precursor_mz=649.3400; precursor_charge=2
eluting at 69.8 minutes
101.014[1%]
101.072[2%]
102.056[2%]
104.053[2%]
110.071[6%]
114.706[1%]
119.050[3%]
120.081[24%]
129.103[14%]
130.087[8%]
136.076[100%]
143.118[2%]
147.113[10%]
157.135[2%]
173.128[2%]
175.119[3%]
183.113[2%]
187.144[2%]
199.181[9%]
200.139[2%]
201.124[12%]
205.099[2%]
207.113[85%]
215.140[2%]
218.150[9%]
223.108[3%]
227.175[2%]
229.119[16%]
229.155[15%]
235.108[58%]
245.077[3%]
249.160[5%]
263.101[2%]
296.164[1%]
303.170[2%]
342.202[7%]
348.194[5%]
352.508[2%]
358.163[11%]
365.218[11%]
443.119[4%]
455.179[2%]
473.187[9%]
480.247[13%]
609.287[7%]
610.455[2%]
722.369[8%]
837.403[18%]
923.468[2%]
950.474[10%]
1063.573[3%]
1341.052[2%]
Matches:
1. AYLLDLEDFAK [high]
Modifications: none; Molecular formula: C61H92N12O19; Error: +4.1 ppm; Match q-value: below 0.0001; Protein: ABC transporter, solute-binding protein (FUT82_03720, A0A0B7H298)
Annotation:
101.014[1%] n/a
101.072[2%] n/a
102.056[2%] Imm-E
104.053[2%] n/a
110.071[6%] n/a
114.706[1%] n/a
119.050[3%] n/a
120.081[24%] Imm-F
129.103[14%] y1-H2O
130.087[8%] y1-NH3
136.076[100%] Imm-Y
143.118[2%] n/a
147.113[10%] y1
157.135[2%] n/a
173.128[2%] n/a
175.119[3%] n/a
183.113[2%] n/a
187.144[2%] n/a
199.181[9%] int LL-CO
200.139[2%] y2-H2O
201.124[12%] y2-NH3
205.099[2%] n/a
207.113[85%] a2
215.140[2%] n/a
218.150[9%] y2
223.108[3%] n/a
227.175[2%] int LL
229.119[16%] int LD
229.155[15%] n/a
235.108[58%] b2
245.077[3%] int ED
249.160[5%] n/a
263.101[2%] int DF
296.164[1%] n/a
303.170[2%] n/a
342.202[7%] int LLD
348.194[5%] b3
352.508[2%] n/a
358.163[11%] int DLE
365.218[11%] y3
443.119[4%] n/a
455.179[2%] n/a
473.187[9%] int DLED
480.247[13%] y4
609.287[7%] y5
610.455[2%] n/a
722.369[8%] y6
837.403[18%] y7
923.468[2%] n/a
950.474[10%] y8
1063.573[3%] y9
1341.052[2%] n/a

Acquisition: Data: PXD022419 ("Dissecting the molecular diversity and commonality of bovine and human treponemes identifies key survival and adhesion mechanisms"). Proteins were cut into peptides with trypsin. MS/MS acquired on Q Exactive.